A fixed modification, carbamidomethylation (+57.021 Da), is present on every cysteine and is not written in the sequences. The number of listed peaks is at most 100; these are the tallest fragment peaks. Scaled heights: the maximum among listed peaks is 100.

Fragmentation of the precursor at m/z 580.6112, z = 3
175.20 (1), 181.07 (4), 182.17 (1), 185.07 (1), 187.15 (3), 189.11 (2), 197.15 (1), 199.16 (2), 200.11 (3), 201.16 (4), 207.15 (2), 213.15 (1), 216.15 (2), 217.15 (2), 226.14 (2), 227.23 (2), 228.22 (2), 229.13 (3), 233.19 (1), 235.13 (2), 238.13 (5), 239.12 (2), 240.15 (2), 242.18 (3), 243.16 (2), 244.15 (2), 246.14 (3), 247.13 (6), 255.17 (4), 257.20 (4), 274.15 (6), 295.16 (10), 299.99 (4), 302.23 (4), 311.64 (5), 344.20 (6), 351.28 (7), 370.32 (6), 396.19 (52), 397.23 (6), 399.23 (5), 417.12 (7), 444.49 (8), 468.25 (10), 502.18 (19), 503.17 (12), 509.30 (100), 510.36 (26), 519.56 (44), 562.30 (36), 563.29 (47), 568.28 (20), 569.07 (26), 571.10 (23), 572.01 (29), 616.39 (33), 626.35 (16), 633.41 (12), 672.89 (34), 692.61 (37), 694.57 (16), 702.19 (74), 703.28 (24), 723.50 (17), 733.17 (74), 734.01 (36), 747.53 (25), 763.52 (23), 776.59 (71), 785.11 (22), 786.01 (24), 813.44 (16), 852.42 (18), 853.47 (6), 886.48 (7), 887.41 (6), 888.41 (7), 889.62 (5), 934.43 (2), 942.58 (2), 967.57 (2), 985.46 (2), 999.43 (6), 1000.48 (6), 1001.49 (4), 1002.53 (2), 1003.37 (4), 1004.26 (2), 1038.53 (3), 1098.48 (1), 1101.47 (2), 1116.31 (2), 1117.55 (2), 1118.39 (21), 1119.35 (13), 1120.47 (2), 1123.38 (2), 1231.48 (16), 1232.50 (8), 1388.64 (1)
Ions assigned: y1 +R(+6) = 181.07, y2 +N = 295.16, y3 +T = 396.19, y4 +I = 509.30, y4^2 = 255.17, y5^2 +I = 311.64, y7 +DD = 852.42, y8 +W = 1038.53, y8^2 = 519.56, y10^2 +NI = 633.41, y12^2 +PM = 747.53, b2 +MD = 247.13, b3 +P = 344.20, b6 +MNI = 702.19, b7 +W = 888.41, b8 +D = 1003.37, b8^2 = 502.18, b9 +D = 1118.39, b10 +I = 1231.48, b10^2 = 616.39, b11^2 +I = 672.89, b12^2 +T = 723.50, b2-H2O = 229.13, b5-H2O = 571.10, y3 M+1 = 397.23, y4 M+1 = 510.36, b6 M+1 = 703.28, y7 M+1 = 853.47, b8 M+1 = 1004.26, b9 M+1 = 1119.35, b10 M+1 = 1232.50
Peptide: MDPMNIWDDIITNR(+6) 99%
Error: +0.2 ppm | Intensity explained: 48% | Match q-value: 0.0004 | Protein match: DNA-dependent protein kinase catalytic subunit (PRKDC, P78527) | Protein's organism: Homo sapiens | Observed mass: 1738.812 Da

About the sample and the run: In terms of species, the sample is from Homo sapiens. Conditions of this sample: strain: 293T; material: cell lysate; extract: streptavidin affinity purification. Digestion: trypsin. Data acquired on LTQ Orbitrap Velos. Low-resolution MS/MS; allow 0.5 m/z on fragment masses.